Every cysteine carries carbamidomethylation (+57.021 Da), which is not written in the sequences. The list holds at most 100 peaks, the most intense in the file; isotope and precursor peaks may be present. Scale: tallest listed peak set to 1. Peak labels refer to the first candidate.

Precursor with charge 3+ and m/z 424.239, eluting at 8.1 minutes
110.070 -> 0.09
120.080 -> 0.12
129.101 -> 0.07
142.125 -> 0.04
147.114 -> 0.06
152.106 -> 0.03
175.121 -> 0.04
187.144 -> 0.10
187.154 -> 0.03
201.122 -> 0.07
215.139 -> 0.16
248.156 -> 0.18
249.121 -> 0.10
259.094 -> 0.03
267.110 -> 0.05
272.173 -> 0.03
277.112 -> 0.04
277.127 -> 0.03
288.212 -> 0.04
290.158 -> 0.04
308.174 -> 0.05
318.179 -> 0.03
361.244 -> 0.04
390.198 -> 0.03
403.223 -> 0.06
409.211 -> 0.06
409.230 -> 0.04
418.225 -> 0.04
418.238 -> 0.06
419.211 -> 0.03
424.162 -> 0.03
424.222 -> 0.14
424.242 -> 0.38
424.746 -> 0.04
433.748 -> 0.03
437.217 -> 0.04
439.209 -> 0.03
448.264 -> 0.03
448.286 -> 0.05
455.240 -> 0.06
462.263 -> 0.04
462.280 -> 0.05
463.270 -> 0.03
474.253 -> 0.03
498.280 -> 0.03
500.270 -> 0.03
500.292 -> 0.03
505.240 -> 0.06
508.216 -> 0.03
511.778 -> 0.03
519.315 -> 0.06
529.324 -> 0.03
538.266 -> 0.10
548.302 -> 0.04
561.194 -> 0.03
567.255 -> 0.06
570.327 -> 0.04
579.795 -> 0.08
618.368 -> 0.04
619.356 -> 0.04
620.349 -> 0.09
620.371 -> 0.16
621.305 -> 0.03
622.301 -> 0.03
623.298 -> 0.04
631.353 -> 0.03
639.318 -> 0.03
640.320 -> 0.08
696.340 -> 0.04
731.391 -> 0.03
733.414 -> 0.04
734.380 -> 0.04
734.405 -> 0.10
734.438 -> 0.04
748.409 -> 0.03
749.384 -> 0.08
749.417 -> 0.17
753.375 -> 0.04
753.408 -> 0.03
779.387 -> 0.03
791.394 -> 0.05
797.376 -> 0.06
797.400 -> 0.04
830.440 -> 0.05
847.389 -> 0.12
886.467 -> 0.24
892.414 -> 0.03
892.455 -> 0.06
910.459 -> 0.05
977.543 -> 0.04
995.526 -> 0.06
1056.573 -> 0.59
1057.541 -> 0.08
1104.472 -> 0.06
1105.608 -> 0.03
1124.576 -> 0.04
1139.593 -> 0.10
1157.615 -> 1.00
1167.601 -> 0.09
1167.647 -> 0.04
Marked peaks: 147.114 [y_1], 248.156 [y_2], 361.244 [y_3], 519.315 [y_5], 620.371 [y_6], 749.417 [y_7], 886.467 [y_8], 500.270 [y_9++], 1056.573 [y_10], 1157.615 [y_11], 215.139 [b_2], 910.459 [b_9], 1124.576 [b_11], 129.101 [y_1-H2O], 731.391 [y_7-H2O], 1139.593 [y_11-H2O], 734.380 [b_7-H2O], 892.455 [b_9-H2O], 187.144 [a_2], 418.238 [precursor-H2O+++], 201.122 [internal SI], 267.110 [internal HE], 308.174 [internal GLH], 437.217 [internal GLHE], 110.070 [immonium H]
Possible sequences:
  LTGLHETASITK | 99%
PTMs: none
Calculated monoisotopic mass: 1269.6929 Da
Explained intensity: 47%
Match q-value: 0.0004
Protein match: Glutamine synthetase (A0A0K0EL30)
Residues: 302-313
Measured neutral mass: 1269.695 Da
Order not fixed by the main ion series: A8-S9

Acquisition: In terms of species, the sample is from Strongyloides stercoralis. Protease for the digest: trypsin. The spectra were recorded on TripleTOF 5600.